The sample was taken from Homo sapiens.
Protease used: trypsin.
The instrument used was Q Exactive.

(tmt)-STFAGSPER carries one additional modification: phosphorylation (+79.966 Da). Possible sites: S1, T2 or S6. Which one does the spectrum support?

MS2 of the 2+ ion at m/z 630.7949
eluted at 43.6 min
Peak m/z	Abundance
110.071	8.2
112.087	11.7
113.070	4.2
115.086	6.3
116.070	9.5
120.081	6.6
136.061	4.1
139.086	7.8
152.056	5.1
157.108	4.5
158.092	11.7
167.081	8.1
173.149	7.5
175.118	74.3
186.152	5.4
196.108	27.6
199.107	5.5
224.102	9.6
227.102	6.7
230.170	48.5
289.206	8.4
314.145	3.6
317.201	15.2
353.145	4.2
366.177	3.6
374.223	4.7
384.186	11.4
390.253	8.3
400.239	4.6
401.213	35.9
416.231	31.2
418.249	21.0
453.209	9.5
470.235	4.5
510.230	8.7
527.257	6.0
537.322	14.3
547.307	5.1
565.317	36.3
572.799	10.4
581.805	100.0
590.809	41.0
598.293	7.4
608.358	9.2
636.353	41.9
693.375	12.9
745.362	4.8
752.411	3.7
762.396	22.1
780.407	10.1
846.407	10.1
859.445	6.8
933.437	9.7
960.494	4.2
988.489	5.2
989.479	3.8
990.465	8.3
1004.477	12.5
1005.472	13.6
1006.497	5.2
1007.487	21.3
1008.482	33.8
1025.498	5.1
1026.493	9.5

S6, not T2, is consistent with b2+ at 418.249, b3+ at 565.317 and b4+ at 636.353. b2+ at 418.249, b3+ at 565.317 and b4+ at 636.353 will fit S6 but will not fit S1. The location is S6: (tmt)-STFAGS(ph)PER.

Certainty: near certain
Annotation: immonium R-NH3 (112.087), immonium F (120.081), y1-H2O+ (157.108), y1-NH3+ (158.092), y1+ (175.118), int PE-CO (199.107), int PE (227.102), cleaved tag (230.170), a1+ (289.206), b1+ (317.201), y3-NH3+ (384.186), a2+ (390.253), b2-H2O+ (400.239), y3+ (401.213), b2+ (418.249), y4-H3PO4+ (470.235), y5-H3PO4+ (527.257), a3+ (537.322), b3-H2O+ (547.307), b3+ (565.317), parent-H3PO4++ (581.805), y6-H3PO4+ (598.293), a4+ (608.358), b4+ (636.353), b5+ (693.375), y7-H3PO4+ (745.362), b6-H3PO4+ (762.396), y8-H3PO4+ (846.407), b7-H3PO4+ (859.445), b8-H3PO4+ (988.489)